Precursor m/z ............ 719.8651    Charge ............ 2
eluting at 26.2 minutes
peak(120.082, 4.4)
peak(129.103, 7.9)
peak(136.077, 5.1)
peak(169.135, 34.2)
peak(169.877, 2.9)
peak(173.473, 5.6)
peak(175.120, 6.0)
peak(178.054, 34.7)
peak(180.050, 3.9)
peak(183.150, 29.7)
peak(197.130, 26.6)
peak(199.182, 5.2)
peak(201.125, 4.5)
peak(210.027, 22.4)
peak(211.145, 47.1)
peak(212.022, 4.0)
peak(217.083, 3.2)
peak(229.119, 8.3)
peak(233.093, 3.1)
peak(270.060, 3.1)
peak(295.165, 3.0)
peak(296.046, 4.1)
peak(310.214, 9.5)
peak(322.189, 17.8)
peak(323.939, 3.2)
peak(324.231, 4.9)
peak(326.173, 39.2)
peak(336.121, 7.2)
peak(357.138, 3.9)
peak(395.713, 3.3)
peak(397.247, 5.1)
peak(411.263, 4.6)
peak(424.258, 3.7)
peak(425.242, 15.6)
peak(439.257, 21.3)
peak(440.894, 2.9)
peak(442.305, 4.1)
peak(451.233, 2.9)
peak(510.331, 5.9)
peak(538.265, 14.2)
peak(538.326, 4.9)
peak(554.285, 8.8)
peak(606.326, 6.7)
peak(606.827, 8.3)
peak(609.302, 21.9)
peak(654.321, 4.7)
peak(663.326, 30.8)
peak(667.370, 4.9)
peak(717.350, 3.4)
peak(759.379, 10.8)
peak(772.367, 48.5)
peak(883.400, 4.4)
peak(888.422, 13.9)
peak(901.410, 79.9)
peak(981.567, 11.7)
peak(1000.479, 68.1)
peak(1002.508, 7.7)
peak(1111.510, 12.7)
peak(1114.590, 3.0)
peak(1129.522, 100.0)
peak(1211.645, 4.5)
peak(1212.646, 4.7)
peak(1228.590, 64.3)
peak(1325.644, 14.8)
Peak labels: {"immonium F": 120.082, "immonium Y": 136.077, "int PV-CO": 169.135, "y1": 175.120, "a2": 183.150, "int PV": 197.130, "int VE-CO": 201.125, "b2": 211.145, "int SE": 217.083, "int VE": 229.119, "b3": 310.214, "y2": 322.189, "int PVE": 326.173, "a4": 411.263, "int PVEV": 425.242, "b4": 439.257, "y3": 451.233, "a5": 510.331, "y4": 538.265, "b5": 538.326, "int PVEVE": 554.285, "y5": 609.302, "y11-H2O 2+": 654.321, "y11 2+": 663.326, "b6": 667.370, "int PVEVEY": 717.350, "y6": 772.367, "y7-H2O": 883.400, "y7": 901.410, "y8": 1000.479, "y9-H2O": 1111.510, "y9": 1129.522, "y10": 1228.590, "y11": 1325.644}
First choice: LPVEVEYASEFR [probable, 90%] / IPVEVEYASEFR [unlikely, 5%]
PTMs: none
Chemical formula: C66H99N15O21
Share of listed intensity explained: 79%
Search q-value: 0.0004
Order not fixed by the main ion series: none
Further peaks fit a co-eluting peptide: LLPLIEGGVQEGGR, 2+, precursor 719.41. Ions: b3 324.231, y8 759.379, y9 888.422, y11 1114.590, y12 1211.645

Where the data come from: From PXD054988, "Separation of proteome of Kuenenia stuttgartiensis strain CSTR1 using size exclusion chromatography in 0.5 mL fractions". Taxonomy: Candidatus Kuenenia stuttgartensis. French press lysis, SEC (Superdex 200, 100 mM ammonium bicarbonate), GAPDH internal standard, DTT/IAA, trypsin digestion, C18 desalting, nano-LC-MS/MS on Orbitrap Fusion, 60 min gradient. Conditions of this sample: run type: fraction series; strain: CSTR1; material: cell extract; extract: size exclusion fraction F18 (0.5 mL); fraction: F18. Digested with trypsin. Measured on Orbitrap Fusion (HCD).